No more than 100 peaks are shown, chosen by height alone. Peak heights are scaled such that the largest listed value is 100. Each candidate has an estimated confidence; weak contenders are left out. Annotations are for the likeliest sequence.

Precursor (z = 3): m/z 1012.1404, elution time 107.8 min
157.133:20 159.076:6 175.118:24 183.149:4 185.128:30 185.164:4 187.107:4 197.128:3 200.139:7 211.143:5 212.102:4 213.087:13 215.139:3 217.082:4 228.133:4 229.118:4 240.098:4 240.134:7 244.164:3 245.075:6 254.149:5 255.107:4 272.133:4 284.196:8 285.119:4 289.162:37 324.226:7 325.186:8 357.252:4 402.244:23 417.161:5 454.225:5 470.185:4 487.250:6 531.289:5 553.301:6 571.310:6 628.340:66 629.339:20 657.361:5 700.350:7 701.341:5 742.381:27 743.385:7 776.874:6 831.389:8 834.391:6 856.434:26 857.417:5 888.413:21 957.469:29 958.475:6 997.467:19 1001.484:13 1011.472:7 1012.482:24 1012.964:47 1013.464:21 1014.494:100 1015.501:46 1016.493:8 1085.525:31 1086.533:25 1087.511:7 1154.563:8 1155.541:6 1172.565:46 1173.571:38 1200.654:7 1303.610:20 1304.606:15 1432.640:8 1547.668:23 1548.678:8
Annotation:
y1+ +R	175.118
y2+ +N	289.162
y3+ +I	402.244
y4+ +E	531.289
y5+ +P	628.340
y6+ +N	742.381
y7+ +N	856.434
y8+ +T	957.469
y9+ +G	1014.494
y10+ +A	1085.525
y11+ +S	1172.565
y12+ +M	1303.610
y13+ +E	1432.640
y14+ +D	1547.668
b2+ +AL	185.128
b3+ +V	284.196
b6+ +SAE	571.310
b7+ +E	700.350
b8+ +M	831.389
b9+ +G	888.413
b10+ +I	1001.484
y2-NH3+	272.133
y9-NH3+	997.467
y11-H2O+	1154.563
y11-NH3+	1155.541
b6-H2O+	553.301
a2+	157.133
internal-SA	159.076
internal-VS	187.107
internal-IT-H2O	197.128
internal-NI-CO	200.139
internal-NP	212.102
internal-IT	215.139
internal-DE-CO	217.082
internal-NI	228.133
internal-ID	229.118
internal-DE	245.075
internal-SAEE	417.161
internal-NPEI	454.225
y5+ isotope	629.339
y6+ isotope	743.385
y8+ isotope	958.475
y9+ isotope	1015.501
y10+ isotope	1086.533
y11+ isotope	1173.571
y12+ isotope	1304.606
y14+ isotope	1548.678
Putative peptide: ALVSAEEMGITSANIDEMSAGTNNPEINR
Match probability: 99%
Modified residues: none | Molecular formula: C123H204N36O49S2 | Precursor error: -0.8 ppm | Explained intensity: 78% | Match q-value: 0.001 | Source protein: Glutamate/glutamine/aspartate/asparagine ABC transporter, periplasmic substrate-binding protein (SPO0519, Q5LW24) | Termini: one end was not made by the enzyme

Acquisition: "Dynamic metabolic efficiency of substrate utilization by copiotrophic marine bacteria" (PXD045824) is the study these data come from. The study's record names Alteromonas macleodii and Ruegeria pomeroyi DSS-3. The sample: strain: DSS-3; material: cells; medium: acetate. For digestion, trypsin was used. Spectra were acquired on Orbitrap Fusion.